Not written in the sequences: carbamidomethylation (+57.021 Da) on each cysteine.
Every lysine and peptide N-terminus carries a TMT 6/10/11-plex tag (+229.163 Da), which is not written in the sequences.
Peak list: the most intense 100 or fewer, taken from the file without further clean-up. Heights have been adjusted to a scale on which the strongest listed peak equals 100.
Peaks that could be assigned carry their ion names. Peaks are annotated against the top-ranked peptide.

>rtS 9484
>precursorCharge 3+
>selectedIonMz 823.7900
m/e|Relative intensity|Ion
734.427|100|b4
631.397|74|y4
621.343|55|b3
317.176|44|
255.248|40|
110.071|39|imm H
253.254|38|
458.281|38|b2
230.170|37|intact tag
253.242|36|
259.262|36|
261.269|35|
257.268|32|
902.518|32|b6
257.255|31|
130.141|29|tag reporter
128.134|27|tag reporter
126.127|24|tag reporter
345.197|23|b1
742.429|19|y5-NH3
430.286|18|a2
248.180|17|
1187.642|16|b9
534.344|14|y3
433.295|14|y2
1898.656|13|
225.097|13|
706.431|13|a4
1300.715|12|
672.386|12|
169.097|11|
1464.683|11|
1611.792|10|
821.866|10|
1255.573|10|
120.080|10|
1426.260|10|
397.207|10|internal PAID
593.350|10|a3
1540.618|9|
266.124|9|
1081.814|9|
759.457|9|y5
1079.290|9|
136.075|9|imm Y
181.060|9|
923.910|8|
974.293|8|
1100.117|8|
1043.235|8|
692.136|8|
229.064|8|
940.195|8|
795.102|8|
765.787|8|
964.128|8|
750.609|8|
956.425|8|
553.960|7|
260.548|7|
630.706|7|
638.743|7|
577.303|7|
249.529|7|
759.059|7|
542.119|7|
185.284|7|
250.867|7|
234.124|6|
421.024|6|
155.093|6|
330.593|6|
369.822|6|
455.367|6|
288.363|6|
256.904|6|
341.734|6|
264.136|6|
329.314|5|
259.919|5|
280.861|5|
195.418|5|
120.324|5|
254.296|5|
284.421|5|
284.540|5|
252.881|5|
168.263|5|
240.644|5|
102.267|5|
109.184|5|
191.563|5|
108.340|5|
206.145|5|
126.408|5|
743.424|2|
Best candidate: DIYLPAIDGIWSHQPTGK - near certain
Modifications: only the fixed ones; Molecular formula: C109[13C]8H179N25[15N]2O31; Mass error: +0.5 ppm; Bond coverage: 10 of 17; Measured neutral mass: 2468.348 Da; Stretches of unproven order: P5-A6, I7-G9, I10-H13, G17-K18

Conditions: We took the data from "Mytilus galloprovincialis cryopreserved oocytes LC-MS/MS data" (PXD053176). The specimen is from Mytilus galloprovincialis. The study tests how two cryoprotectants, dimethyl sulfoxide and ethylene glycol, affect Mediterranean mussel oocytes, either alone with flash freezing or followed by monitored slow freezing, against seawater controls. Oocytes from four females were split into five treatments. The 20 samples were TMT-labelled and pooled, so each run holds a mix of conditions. Experimental condition: material: oocytes; multiplexed conditions: seawater control, DMSO 1.5 M, ethylene glycol 1.5 M, each cryoprotectant with flash freezing or monitored slow freezing; fraction: 6. The digest was prepared with trypsin. Instrument of acquisition: LTQ Orbitrap Elite.